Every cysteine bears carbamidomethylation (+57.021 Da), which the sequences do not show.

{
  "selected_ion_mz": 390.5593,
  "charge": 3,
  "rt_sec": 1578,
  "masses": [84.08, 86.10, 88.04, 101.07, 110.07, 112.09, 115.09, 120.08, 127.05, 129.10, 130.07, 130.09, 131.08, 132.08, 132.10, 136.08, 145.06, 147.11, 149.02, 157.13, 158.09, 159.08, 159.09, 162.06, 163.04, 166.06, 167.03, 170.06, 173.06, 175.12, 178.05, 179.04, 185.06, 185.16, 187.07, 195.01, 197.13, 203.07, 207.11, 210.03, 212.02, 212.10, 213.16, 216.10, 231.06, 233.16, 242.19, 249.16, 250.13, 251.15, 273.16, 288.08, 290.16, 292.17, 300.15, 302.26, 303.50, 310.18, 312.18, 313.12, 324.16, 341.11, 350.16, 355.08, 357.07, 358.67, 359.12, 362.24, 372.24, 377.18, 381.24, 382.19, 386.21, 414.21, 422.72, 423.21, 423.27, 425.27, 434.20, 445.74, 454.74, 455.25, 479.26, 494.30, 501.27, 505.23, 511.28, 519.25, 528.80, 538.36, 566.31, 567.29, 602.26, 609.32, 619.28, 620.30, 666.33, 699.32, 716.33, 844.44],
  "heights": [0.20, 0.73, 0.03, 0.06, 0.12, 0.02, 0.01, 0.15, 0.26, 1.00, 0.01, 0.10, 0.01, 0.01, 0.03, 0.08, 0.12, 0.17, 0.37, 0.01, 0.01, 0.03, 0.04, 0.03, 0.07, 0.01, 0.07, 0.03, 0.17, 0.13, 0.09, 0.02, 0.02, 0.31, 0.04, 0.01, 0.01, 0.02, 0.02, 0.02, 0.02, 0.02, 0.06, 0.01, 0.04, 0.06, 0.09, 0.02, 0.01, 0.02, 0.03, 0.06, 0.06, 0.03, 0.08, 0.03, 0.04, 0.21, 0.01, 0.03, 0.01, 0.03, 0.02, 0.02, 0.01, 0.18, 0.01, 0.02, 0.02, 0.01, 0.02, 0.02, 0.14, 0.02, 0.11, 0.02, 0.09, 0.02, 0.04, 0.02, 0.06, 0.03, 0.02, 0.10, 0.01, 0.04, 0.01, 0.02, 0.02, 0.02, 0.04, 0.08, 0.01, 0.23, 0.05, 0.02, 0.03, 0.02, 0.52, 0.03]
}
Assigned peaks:
Imm-K-NH3	84.08
Imm-L/I	86.10
Imm-D	88.04
Imm-R-NH3	112.09
y(1)-NH3	158.09
y(1)	175.12
a(2)	185.16
b(2)	213.16
int(AGS)	216.10
y(7)-NH3 2+	350.16
y(7) 2+	358.67
y(3)	377.18
y(8)-NH3 2+	414.21
y(8) 2+	422.72
y(4)	434.20
y(9) 2+	479.26
y(5)	505.23
y(10) 2+	528.80
y(6)-NH3	602.26
y(6)	619.28
y(7)	716.33
y(8)	844.44
Putative IDs:
1) IVLKPNAGSDR (confidence 99%)
Mods: none; Molecular formula: C50H88N16O16; Intensity explained: 33%; Bond coverage: 9 of 10; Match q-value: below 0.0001; Protein's organism: Ectocarpus siliculosus; Observed mass: 1168.656 Da; Order not fixed by the main ion series: S9-D10

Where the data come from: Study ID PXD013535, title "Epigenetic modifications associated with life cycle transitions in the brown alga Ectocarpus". Derived from Ectocarpus siliculosus. Experimental condition: strain: Ec32; material: histones from isolated nuclei; extract: acid-extracted histones, SDS-PAGE gel band, protease digest. Cleaved with trypsin. MS instrument: Q Exactive HF-X | fragmentation: HCD.